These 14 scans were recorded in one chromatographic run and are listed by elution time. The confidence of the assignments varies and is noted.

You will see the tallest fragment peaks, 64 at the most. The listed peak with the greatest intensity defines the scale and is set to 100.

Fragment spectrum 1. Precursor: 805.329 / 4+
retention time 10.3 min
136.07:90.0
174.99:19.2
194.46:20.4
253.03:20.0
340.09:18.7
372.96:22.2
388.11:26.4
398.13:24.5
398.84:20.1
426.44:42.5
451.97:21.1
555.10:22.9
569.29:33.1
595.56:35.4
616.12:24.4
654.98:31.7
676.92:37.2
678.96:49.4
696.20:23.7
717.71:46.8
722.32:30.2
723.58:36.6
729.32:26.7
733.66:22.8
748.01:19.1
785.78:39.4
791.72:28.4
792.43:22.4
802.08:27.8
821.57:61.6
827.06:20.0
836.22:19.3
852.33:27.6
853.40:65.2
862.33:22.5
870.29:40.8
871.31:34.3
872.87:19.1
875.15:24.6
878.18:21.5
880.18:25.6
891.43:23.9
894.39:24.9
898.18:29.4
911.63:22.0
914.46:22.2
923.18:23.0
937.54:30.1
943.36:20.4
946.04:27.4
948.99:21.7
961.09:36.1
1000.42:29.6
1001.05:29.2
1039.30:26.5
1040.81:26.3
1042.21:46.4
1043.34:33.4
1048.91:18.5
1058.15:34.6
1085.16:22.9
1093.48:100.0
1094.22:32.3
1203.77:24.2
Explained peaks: {"y1 +R": 174.99, "y3 +GR": 388.11, "y10++": 595.56, "y16++": 943.36, "y17++ +N": 1000.42, "y18++ +D": 1058.15, "y19++ +A": 1093.48, "y21++ +GY": 1203.77, "b2 +DH": 253.03, "b3 +S": 340.09, "b6 +TGG": 555.10, "b10": 870.29, "b10-H2O": 852.33, "Y immonium": 136.07}
Ranked matches:
  DHSTGGGNSGYADNNESN[+0.9840]NHWNNSQGDGRR, probability 15%
  DHSTGGGNSGYADNN[+0.9840]ESNNHWNNSQGDGRR, probability 15%
  DHSTGGGNSGYADNNESNN[+0.9840]HWNNSQGDGRR, probability 15%
  DHSTGGGNSGYADNNESNNHWN[+0.9840]NSQGDGRR, probability 15%
  something else, probability 40%
Same sequence; the site is what is uncertain.

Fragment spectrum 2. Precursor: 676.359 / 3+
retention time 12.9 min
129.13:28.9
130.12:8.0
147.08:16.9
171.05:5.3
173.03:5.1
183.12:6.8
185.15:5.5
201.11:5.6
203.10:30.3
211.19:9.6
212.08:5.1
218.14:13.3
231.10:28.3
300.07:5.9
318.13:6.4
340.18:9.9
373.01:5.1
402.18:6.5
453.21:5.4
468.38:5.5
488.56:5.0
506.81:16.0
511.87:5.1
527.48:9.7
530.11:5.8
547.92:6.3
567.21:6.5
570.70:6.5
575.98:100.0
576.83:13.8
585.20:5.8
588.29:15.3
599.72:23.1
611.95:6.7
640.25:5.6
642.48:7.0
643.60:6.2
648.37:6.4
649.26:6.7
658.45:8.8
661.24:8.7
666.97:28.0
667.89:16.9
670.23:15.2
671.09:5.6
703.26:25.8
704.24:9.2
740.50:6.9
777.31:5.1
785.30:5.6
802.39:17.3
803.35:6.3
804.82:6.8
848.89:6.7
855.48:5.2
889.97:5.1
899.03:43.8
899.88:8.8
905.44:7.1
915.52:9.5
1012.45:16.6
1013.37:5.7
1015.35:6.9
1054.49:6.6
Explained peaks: {"y1 +K": 147.08, "y2 +A": 218.14, "y6": 588.29, "y7 +N[+0.9840]": 703.26, "y8 +V": 802.39, "y9 +L": 915.52, "y10 +P": 1012.45, "y10++": 506.81, "y16++": 855.48, "y17++ +S": 899.03, "y17+++": 599.72, "b2 +TE": 231.10, "b3 +S": 318.13, "b9": 1015.35, "b16++": 848.89, "b17++ +I": 905.44, "y1-H2O": 129.13, "y2-NH3": 201.11, "y17-H2O++": 889.97, "b3-H2O": 300.07, "b5-H2O": 530.11, "a2": 203.10, "p-H2O+++": 670.23, "y7 isotope": 704.24, "y8 isotope": 803.35, "y10 isotope": 1013.37}
Ranked matches:
  TESTEKPNKPLVN[+0.9840]GEAIAK, probability 99%
Elemental formula: C87H147N23O32
Protein match: Uncharacterized protein, isoform B (Dmel\CG10600, B7YZX6)
Protein's organism: Drosophila melanogaster

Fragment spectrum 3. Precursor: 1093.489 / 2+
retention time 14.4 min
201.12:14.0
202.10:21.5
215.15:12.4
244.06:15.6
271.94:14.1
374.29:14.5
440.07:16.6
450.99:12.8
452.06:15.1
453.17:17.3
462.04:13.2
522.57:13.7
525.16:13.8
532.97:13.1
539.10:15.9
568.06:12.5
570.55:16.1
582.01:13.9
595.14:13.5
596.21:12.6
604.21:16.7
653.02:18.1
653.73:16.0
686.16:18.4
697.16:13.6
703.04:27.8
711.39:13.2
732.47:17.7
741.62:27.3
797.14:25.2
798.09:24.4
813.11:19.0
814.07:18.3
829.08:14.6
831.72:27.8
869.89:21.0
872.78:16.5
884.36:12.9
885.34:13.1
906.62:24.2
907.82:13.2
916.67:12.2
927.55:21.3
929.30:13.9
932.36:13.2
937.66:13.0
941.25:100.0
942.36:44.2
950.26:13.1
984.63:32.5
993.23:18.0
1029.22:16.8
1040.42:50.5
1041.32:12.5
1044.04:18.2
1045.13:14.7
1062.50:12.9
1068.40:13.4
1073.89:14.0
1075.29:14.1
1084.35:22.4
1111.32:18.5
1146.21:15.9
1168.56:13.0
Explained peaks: {"y3 +NYR": 452.06, "y4 +S": 539.10, "y6 +GG": 653.02, "y8 +GS": 797.14, "y9 +S": 884.36, "y10 +G": 941.25, "y11 +V": 1040.42, "y12 +A": 1111.32, "y13 +G": 1168.56, "y23++": 993.23, "b2 +SI": 201.12, "b6": 604.21, "b7 +V": 703.04, "b13": 1075.29, "b14 +A": 1146.21, "b7-NH3": 686.16, "p-H2O++": 1084.35, "y10 isotope": 942.36, "y11 isotope": 1041.32}
Ranked matches:
  SIN[+0.9840]SNSVGGGGSGAVGSGSGGSNYR, probability 50%
  SINSN[+0.9840]SVGGGGSGAVGSGSGGSNYR, probability 45%
Same sequence; the site is what is uncertain.

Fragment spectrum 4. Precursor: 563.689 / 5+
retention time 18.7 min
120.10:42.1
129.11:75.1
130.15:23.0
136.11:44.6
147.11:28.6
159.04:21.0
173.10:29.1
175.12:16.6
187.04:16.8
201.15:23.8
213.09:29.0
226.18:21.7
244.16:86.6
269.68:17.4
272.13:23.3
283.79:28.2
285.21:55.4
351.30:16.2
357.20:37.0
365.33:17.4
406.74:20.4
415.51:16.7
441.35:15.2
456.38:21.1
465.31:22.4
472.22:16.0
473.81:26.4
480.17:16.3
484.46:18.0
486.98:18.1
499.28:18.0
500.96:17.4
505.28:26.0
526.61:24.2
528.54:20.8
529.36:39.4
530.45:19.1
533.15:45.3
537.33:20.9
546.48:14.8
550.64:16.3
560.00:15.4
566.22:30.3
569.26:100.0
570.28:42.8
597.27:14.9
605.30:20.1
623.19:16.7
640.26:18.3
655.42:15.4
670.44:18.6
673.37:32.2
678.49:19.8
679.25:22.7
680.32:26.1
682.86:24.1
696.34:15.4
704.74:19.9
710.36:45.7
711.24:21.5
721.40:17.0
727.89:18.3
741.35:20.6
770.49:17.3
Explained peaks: {"y1 +K": 147.11, "y2 +P": 244.16, "y3 +L": 357.20, "y4 +D": 472.22, "y5 +P": 569.26, "y5++": 285.21, "y12++": 673.37, "b6": 566.22, "b6++": 283.79, "b7++ +Y": 365.33, "b9++ +TV": 465.31, "b10++ +Q": 529.36, "y2-H2O": 226.18, "Y immonium": 136.11, "y5 isotope": 570.28}
Ranked matches:
  GAKN[+0.9840]GHYTVQALDLHSHSQTVPDLPK, probability 95%
Elemental formula: C123H192N36O40
Protein match: Integrator complex subunit 1 (IntS1, Q9W1C5)
Protein's organism: Drosophila melanogaster

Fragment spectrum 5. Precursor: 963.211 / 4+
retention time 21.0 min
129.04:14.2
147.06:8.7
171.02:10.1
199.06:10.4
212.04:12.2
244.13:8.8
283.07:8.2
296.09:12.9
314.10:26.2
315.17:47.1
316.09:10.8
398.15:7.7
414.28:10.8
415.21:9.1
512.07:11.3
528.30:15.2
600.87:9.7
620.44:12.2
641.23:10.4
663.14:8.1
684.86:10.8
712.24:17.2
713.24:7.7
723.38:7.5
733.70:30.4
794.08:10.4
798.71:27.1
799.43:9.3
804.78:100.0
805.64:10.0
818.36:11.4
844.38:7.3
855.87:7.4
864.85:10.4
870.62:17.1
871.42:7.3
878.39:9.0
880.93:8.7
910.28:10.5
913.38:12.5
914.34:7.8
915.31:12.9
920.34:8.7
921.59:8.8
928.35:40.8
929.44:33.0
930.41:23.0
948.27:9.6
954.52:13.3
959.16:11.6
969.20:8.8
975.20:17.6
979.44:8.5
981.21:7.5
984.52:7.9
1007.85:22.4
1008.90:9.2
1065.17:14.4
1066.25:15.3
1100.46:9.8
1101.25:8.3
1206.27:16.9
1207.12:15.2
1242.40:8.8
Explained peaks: {"y1 +K": 147.06, "y3 +PA": 315.17, "y4 +V": 414.28, "y8": 913.38, "y9 +A": 984.52, "y16++": 844.38, "y19++ +N[+0.9840]GV": 979.44, "y20++ +G": 1007.85, "y21++ +N": 1065.17, "y22++ +A": 1100.46, "y24++ +PN": 1206.27, "y24+++": 804.78, "y26+++ +PT": 870.62, "b6": 641.23, "b7 +A": 712.24, "b8 +S": 799.43, "b9 +E": 928.35, "b9-H2O": 910.28, "y1-H2O or b2++": 129.04, "b5 or y10++": 528.30, "b7 isotope": 713.24, "y8 isotope": 914.34}
Ranked matches:
  KQAEALASEPTDPTPNANGN[+0.9840]GVDENADSAAEELKVPAK, probability 50%
  KQAEALASEPTDPTPNANGNGVDEN[+0.9840]ADSAAEELKVPAK, probability 15%
  KQAEALASEPTDPTPNAN[+0.9840]GNGVDENADSAAEELKVPAK, probability 10%
  something else, probability 25%
Same sequence; the site is what is uncertain.

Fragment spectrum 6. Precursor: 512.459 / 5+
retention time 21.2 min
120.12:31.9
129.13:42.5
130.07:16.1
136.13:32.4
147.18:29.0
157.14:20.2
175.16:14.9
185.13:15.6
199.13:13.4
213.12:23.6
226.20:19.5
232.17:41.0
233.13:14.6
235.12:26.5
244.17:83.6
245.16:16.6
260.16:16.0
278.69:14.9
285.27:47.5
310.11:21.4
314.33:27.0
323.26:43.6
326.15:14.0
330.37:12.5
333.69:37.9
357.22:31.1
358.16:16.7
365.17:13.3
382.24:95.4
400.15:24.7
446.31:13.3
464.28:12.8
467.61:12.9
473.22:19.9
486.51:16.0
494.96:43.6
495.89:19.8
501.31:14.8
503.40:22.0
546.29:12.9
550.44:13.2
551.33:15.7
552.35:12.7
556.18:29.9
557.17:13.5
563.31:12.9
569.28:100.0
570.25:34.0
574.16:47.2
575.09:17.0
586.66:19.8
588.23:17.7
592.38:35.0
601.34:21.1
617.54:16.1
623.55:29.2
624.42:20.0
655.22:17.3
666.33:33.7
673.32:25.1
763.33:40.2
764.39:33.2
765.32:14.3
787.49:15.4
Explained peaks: {"y1 +K": 147.18, "y2 +P": 244.17, "y3 +L": 357.22, "y5 +PD": 569.28, "y5++": 285.27, "y14++": 787.49, "b3 +N[+0.9840]GH": 310.11, "b4 +Y": 473.22, "b5 +T": 574.16, "y1-H2O": 129.13, "b5-H2O": 556.18, "b6 or y12++": 673.32, "Y immonium": 136.13, "y5 isotope": 570.25, "b5 isotope": 575.09}
Ranked matches:
  N[+0.9840]GHYTVQALDLHSHSQTVPDLPK, probability 95%
Elemental formula: C112H172N32O37
Protein match: Integrator complex subunit 1 (IntS1, Q9W1C5)
Protein's organism: Drosophila melanogaster

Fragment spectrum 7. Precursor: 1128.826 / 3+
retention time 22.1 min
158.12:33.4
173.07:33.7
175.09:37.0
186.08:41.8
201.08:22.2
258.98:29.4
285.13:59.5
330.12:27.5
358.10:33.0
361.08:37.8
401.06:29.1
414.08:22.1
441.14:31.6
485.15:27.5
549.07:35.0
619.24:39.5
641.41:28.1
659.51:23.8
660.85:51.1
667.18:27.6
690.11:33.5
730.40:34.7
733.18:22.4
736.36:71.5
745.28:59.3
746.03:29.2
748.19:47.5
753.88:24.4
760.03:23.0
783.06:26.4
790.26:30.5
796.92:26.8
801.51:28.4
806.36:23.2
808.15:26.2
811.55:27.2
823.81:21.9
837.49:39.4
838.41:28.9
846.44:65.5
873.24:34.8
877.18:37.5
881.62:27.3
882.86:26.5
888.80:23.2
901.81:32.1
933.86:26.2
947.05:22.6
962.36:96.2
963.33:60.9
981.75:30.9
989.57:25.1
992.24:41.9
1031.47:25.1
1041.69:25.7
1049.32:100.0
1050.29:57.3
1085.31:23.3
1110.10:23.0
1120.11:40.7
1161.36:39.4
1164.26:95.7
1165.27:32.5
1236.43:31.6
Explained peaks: {"y1 +R": 175.09, "y3 +SV": 361.08, "y5 +EE": 619.24, "y6 +E": 748.19, "y7 +E": 877.18, "y8 +D": 992.24, "y9 +G": 1049.32, "y10 +N[+0.9840]": 1164.26, "b2 +NA": 186.08, "b3 +V": 285.13, "b4 +E": 414.08, "b8": 806.36, "b10 +GV": 962.36, "b17++": 846.44, "a2": 158.12, "a11 or y9-H2O": 1031.47, "b10 isotope": 963.33, "y9 isotope": 1050.29, "y10 isotope": 1165.27}
Ranked matches:
  NAVESPHAGVPMETSLAAEEEAN[+0.9840]GDEEEESVR, probability 98%
Elemental formula: C137H214N38O60S
Protein match: Telomerase Cajal body protein 1 homolog (WDR79, Q6NL34)
Protein's organism: Drosophila melanogaster

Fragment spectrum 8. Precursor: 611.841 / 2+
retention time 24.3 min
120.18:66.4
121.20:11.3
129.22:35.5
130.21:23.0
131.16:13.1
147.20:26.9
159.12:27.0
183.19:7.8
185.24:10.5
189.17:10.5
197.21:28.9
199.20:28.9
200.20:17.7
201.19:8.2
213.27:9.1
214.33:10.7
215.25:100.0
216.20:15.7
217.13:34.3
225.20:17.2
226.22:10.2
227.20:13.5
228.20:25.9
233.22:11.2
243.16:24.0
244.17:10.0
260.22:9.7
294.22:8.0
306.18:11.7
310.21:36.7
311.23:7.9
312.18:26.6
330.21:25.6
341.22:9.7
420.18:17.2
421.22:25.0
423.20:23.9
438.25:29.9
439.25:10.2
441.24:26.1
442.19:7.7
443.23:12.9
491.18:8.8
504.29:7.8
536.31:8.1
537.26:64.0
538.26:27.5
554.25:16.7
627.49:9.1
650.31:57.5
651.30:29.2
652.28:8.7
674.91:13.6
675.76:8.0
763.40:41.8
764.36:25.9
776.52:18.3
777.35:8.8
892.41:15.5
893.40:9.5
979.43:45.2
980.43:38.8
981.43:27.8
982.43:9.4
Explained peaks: {"y1 +K": 147.20, "y2 +Y": 310.21, "y3 +Q": 438.25, "y4 +V": 537.26, "y5 +I": 650.31, "y6 +L": 763.40, "y7 +E": 892.41, "y8 +S": 979.43, "b2 +EL": 243.16, "b3 +S": 330.21, "y1-H2O": 129.22, "y3-H2O": 420.18, "y3-NH3": 421.22, "b2-H2O": 225.20, "b3-H2O": 312.18, "b4-H2O": 441.24, "b5-H2O": 554.25, "a2": 215.25, "y3 isotope": 439.25, "b4-H2O isotope": 442.19, "y4 isotope": 538.26, "y5 isotope": 651.30, "y6 isotope": 764.36, "y7 isotope": 893.40}
Ranked matches:
  ELSELIVQYK at M+1, probability 99%
Elemental formula: C56H92N12O18
Protein match: Sponge, isoform E (spg, Q9VAS8)
Protein's organism: Drosophila melanogaster

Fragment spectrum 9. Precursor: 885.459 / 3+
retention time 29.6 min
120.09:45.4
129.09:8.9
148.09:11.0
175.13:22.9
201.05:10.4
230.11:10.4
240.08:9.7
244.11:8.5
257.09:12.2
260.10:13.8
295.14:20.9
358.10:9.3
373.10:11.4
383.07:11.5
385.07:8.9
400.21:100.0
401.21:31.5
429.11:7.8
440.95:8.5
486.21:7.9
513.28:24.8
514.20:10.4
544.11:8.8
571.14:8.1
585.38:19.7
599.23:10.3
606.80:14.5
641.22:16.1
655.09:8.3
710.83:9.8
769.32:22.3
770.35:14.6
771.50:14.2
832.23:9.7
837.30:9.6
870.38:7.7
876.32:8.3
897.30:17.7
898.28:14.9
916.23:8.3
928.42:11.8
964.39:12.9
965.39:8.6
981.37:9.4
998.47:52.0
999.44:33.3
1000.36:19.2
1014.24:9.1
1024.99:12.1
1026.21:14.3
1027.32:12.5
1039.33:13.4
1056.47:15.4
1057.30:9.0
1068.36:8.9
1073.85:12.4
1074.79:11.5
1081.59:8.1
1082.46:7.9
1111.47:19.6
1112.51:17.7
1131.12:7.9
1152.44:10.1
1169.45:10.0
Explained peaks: {"y1 +R": 175.13, "y3 +PQ": 400.21, "y4 +L": 513.28, "y5 +Q": 641.22, "y6 +Q": 769.32, "y7 +Q": 897.30, "y8 +T": 998.47, "y9 +I": 1111.47, "b2 +LS": 201.05, "b5 +NDN": 544.11, "b8 +QQQ": 928.42, "b9 +Q": 1056.47, "y3-NH3": 383.07, "b9-NH3": 1039.33, "b10-NH3": 1152.44, "b10 or y19++": 1169.45, "y3 isotope": 401.21, "y4 isotope": 514.20, "y8 isotope": 999.44, "b9 isotope": 1057.30}
Ranked matches:
  LSNDNQQQQIMQLITQQQLPQR at M+2, probability 99%
Elemental formula: C110H186N36O38S
Protein match: PAX-interacting protein 1 (Ptip, Q9VUB7)
Protein's organism: Drosophila melanogaster

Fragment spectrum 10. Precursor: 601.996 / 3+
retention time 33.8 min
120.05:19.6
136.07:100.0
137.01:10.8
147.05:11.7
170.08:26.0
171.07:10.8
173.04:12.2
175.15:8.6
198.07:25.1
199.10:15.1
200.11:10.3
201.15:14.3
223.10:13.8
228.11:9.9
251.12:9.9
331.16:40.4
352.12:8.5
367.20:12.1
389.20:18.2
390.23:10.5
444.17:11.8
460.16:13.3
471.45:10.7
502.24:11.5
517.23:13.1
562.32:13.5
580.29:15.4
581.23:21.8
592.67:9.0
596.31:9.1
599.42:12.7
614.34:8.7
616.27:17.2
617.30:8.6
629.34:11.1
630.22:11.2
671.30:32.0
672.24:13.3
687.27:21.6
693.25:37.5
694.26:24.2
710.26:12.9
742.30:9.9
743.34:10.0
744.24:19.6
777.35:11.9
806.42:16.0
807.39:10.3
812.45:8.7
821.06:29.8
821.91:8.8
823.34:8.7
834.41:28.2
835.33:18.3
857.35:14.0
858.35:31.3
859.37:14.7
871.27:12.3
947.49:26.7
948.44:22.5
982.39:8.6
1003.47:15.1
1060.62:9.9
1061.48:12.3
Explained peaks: {"y1 +R": 175.15, "y3 +LT": 389.20, "y4 +L": 502.24, "y5 +N": 616.27, "y6 +A": 687.27, "y7 +F": 834.41, "y8 +L": 947.49, "y9 +I": 1060.62, "y10++ +H": 599.42, "y14++": 821.06, "b6": 744.24, "b7 +I": 857.35, "a3": 352.12, "F immonium": 120.05, "Y immonium": 136.07, "y5 isotope": 617.30, "y7 isotope": 835.33}
Ranked matches:
  YN[+0.9840]TNLHILFANLLTR, probability 80%
  YNTN[+0.9840]LHILFANLLTR, probability 15%
Same sequence; the site is what is uncertain.
Protein match: Integrator complex subunit 1 (IntS1, Q9W1C5)
Protein's organism: Drosophila melanogaster

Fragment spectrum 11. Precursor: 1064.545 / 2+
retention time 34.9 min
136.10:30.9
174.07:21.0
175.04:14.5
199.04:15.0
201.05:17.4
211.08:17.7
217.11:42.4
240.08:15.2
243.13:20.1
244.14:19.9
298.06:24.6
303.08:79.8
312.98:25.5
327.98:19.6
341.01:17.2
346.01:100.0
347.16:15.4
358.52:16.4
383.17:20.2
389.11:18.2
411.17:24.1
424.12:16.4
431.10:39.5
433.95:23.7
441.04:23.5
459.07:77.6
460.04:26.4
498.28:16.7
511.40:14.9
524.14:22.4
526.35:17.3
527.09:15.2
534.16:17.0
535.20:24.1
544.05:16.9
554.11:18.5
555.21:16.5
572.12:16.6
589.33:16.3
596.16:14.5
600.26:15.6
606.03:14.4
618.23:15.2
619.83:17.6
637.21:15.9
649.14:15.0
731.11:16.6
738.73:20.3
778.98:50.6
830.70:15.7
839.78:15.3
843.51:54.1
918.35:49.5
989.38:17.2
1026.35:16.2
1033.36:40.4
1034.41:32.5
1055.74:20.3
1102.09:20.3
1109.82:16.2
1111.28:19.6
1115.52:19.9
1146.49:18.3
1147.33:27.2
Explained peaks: {"y4": 534.16, "y5 +D": 649.14, "y8 +GLV": 918.35, "y9 +N[+0.9840]": 1033.36, "y10 +L": 1146.49, "y14++": 778.98, "b2 +SE": 217.11, "b3 +E": 346.01, "b4 +I": 459.07, "b5 +L": 572.12, "b2-H2O": 199.04, "b3-H2O": 327.98, "b4-H2O": 441.04, "b5-H2O": 554.11, "a4": 431.10, "p-H2O++": 1055.74, "b4 isotope": 460.04, "y9 isotope": 1034.41}
Ranked matches:
  SEEILPAEILN[+0.9840]GLVDSNWK, probability 99%
Elemental formula: C95H150N22O33

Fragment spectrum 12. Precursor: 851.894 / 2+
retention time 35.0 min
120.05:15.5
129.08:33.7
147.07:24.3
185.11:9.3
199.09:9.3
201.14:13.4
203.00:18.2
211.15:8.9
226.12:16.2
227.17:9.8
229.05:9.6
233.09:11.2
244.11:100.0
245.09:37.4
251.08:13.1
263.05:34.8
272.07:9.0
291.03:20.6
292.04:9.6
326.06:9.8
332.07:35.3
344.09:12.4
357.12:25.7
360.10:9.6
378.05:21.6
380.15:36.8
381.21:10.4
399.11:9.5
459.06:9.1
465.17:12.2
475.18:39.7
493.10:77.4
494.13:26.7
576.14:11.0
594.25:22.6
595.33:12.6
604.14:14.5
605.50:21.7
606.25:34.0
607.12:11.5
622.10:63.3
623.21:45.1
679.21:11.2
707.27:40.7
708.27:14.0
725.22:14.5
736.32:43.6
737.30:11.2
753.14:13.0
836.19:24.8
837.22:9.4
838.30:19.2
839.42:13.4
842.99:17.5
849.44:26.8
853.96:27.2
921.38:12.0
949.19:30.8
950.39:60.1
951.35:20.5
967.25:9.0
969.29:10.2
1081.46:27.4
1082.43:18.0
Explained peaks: {"y1 +K": 147.07, "y2 +P": 244.11, "y3 +I": 357.12, "y6 +LEH": 736.32, "y7 +L": 849.44, "y8 +T": 950.39, "y9 +M": 1081.46, "y12++ +SDE": 707.27, "b2 +C[+39.9949]F": 291.03, "b3 +S": 378.05, "b4 +D": 493.10, "b5 +E": 622.10, "b6 +M": 753.14, "b8 +TL": 967.25, "y1-H2O": 129.08, "y2-H2O": 226.12, "b5-H2O": 604.14, "b7-H2O": 836.19, "b8-H2O": 949.19, "a2": 263.05, "y10++ or y5-NH3": 606.25, "p-H2O++": 842.99, "F immonium": 120.05, "y6 isotope": 737.30, "b7-H2O isotope": 837.22, "y8 isotope": 951.35, "y9 isotope": 1082.43}
Ranked matches:
  C[+39.9949]FSDEMTLLEHIPK, probability 70%
  something else, probability 30%

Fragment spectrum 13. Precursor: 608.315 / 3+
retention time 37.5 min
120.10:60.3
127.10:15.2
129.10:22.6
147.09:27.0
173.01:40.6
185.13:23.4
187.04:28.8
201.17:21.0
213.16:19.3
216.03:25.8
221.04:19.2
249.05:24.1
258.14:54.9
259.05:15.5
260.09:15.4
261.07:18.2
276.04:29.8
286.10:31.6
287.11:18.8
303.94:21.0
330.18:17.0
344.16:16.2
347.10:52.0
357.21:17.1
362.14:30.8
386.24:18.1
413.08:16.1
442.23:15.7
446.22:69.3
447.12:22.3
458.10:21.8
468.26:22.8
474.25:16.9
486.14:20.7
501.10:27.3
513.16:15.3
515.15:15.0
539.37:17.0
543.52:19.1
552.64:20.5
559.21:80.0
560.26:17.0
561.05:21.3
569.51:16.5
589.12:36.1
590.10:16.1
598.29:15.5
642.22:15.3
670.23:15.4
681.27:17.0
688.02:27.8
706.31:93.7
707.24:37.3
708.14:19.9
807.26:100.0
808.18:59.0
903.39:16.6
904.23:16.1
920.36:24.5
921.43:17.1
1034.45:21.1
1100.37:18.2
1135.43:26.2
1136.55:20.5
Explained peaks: {"y1 +K": 147.09, "y2 +E": 276.04, "y3 +A": 347.10, "y4 +V": 446.22, "y5 +L": 559.21, "y6 +F": 706.31, "y7 +T": 807.26, "y8 +L": 920.36, "y9 +N": 1034.45, "y10 +T": 1135.43, "b2 +DG": 173.01, "b3 +M": 303.94, "b6 +N[+0.9840]GI": 589.12, "b7 +V": 688.02, "b5-H2O": 458.10, "b7-H2O": 670.23, "b8-H2O++": 386.24, "b9 or y8-NH3": 903.39, "F immonium": 120.10, "y4 isotope": 447.12, "y5 isotope": 560.26, "b6 isotope": 590.10, "y6 isotope": 707.24, "y7 isotope": 808.18, "y8 isotope": 921.43, "y10 isotope": 1136.55}
Ranked matches:
  DGMN[+0.9840]GIVTNLTFLVAEK, probability 90%
Elemental formula: C80H131N19O27S
Protein match: Integrator complex subunit 3 (IntS3, Q7PLS8)
Protein's organism: Drosophila melanogaster

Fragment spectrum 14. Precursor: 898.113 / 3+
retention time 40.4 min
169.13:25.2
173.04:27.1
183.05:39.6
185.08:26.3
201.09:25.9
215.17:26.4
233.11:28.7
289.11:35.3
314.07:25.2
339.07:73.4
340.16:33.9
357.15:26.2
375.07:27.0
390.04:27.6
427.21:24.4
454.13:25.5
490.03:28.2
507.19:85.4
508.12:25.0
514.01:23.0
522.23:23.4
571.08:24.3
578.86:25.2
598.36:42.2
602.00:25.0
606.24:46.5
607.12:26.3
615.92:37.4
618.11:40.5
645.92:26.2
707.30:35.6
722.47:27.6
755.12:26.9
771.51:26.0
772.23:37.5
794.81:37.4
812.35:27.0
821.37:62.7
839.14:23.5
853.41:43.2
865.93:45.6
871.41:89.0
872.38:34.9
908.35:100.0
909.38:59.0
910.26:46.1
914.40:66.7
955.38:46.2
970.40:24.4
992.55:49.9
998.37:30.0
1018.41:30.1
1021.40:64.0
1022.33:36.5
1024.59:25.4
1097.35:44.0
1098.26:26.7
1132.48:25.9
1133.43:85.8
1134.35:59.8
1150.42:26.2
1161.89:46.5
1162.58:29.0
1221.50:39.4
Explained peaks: {"y2 +NR": 289.11, "y4 +FA": 507.19, "y5 +V": 606.24, "y6 +T": 707.30, "y7 +N": 821.37, "y8 +S": 908.35, "y9 +I": 1021.40, "y10 +E": 1150.42, "y11 +A": 1221.50, "b2 +N[+0.9840]G": 173.04, "b4 +TT": 375.07, "b6 +PV": 571.08, "b8 +SN": 772.23, "b9 +V": 871.41, "b10 +F": 1018.41, "b11 +D": 1133.43, "b12++ +P": 615.92, "y10-H2O": 1132.48, "b4-H2O": 357.15, "b5-H2O": 454.13, "y14-H2O++ or b15++": 771.51, "y4 isotope": 508.12, "b9 isotope": 872.38, "y8 isotope": 909.38, "y9 isotope": 1022.33, "b11 isotope": 1134.35}
Ranked matches:
  N[+0.9840]GTTPVSNVFDPLQAEISNTVFANR, probability 98%
Elemental formula: C117H182N32O41
Protein match: HL01030p (Lpt, Q9W1H0)
Protein's organism: Drosophila melanogaster

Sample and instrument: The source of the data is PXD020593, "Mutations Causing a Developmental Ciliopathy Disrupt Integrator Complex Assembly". Species in the dataset: Drosophila melanogaster and Homo sapiens. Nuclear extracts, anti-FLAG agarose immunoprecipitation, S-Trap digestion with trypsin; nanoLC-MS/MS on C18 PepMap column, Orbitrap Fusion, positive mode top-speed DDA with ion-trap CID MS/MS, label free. The digest was prepared with trypsin. Instrument: Orbitrap Fusion. The fragment scans are low resolution (about ±0.5 m/z).